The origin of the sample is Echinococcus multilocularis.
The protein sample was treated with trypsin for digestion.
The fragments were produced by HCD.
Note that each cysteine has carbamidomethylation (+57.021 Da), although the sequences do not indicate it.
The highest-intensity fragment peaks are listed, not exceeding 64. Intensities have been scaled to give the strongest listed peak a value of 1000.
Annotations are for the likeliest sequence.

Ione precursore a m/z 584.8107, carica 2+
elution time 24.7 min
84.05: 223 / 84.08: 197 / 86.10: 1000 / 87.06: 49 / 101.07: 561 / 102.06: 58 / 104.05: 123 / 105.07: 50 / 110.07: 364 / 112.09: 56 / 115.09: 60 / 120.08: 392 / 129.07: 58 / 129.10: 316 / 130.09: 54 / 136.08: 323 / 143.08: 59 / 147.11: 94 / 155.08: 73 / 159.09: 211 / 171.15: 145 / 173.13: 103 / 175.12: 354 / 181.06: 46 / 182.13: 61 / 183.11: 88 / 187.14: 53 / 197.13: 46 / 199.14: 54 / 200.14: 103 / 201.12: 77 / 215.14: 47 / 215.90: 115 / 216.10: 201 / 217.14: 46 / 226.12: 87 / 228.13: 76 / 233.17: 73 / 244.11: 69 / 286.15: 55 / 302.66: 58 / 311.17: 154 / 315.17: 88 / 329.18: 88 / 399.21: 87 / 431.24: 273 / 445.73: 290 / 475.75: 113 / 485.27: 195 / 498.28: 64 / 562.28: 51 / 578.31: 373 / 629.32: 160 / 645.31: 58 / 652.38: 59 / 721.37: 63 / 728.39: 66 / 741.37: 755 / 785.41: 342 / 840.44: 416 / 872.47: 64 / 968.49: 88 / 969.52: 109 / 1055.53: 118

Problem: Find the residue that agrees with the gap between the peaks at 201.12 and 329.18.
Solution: The gap is 128.06, which matches glutamine (Q), residue mass 128.06.

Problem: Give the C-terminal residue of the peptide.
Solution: Arginine (R)

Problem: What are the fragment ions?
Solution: y1 175.12, y4 431.24, y5 578.31, y6 741.37, y7 840.44, y8 968.49, y9 1055.53, b2 201.12, b3 329.18, y2-NH3 286.15, b2-H2O 183.11, b3-H2O 311.17, a2 173.13, internal GA 129.07, internal QV-CO 200.14, internal SQ 216.10, internal QV 228.13, internal SQV 315.17, imm. Q-NH3 84.05, imm. L/I 86.10, imm. Q 101.07, imm. R-NH3 112.09, imm. F 120.08, imm. Y 136.08

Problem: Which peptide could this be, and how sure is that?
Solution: ISQVYFGAQR [0.99]
Probable second peptide in the scan: AAGWGVMVSHR, 2+, precursor 585.80. Ions: b2 143.08, y3 399.21, y4 498.28, y5 629.32, y6 728.39, y7 785.41